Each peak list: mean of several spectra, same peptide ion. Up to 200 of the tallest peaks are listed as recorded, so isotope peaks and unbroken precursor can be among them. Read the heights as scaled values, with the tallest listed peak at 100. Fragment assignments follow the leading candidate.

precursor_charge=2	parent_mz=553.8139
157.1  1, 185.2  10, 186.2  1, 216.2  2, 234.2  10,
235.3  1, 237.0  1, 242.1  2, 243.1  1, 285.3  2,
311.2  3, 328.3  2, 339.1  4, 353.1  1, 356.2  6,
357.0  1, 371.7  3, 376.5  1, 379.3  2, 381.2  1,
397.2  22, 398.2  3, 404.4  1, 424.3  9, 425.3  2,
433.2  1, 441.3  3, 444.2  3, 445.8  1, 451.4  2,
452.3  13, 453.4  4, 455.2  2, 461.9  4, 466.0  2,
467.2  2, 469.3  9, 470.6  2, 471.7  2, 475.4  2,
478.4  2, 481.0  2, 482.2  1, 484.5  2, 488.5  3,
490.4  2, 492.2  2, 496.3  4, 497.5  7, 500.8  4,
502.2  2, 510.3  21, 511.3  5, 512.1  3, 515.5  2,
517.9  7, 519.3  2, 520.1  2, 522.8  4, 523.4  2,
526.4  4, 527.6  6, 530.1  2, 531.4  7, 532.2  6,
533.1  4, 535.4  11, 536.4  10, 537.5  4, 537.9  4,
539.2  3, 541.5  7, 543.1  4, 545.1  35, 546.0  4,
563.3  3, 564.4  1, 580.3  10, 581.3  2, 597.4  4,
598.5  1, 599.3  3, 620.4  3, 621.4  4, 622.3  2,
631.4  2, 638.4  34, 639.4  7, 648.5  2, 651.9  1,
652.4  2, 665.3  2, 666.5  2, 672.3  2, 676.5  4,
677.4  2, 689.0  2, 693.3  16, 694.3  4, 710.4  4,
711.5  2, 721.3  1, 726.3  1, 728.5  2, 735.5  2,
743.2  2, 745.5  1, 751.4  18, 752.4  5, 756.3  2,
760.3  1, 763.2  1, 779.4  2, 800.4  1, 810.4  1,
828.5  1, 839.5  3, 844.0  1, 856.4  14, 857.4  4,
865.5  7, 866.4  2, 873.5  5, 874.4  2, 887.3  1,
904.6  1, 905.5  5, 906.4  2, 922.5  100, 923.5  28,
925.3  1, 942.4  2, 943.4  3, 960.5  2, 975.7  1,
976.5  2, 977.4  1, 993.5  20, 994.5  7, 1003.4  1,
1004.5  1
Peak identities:
234.2	y2
397.2	y3
510.3	y4
638.4	y5
751.4	y6
865.5	y7
922.5	y8
993.5	y9
185.2	b2
356.2	b4
469.3	b5
597.4	b6
710.4	b7
873.5	b8
620.4	y5-H2O
621.4	y5-NH3
424.3	y7-H2O²⁺
905.5	y8-NH3
339.1	b4-NH3
452.3	b5-NH3
580.3	b6-NH3
856.4	b8-NH3
441.3	a5
545.1	precursor-H2O²⁺
398.2	y3+i
453.4	b5-NH3+i
511.3	y4+i
581.3	b6-NH3+i
598.5	b6+i
622.3	y5-NH3+i
639.4	y5+i
711.5	b7+i
752.4	y6+i
857.4	b8-NH3+i
866.4	y7+i
874.4	b8+i
906.4	y8-NH3+i
923.5	y8+i
994.5	y9+i
Possible sequences:
- IAGNLQLYSK | 99%
Chemical formula: C50H83N13O15
Calculated mass: 1105.6132 Da

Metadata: The sample under study is from Schizosaccharomyces pombe. Fragmentation by CID. The fragment scans are low resolution (about ±0.5 m/z).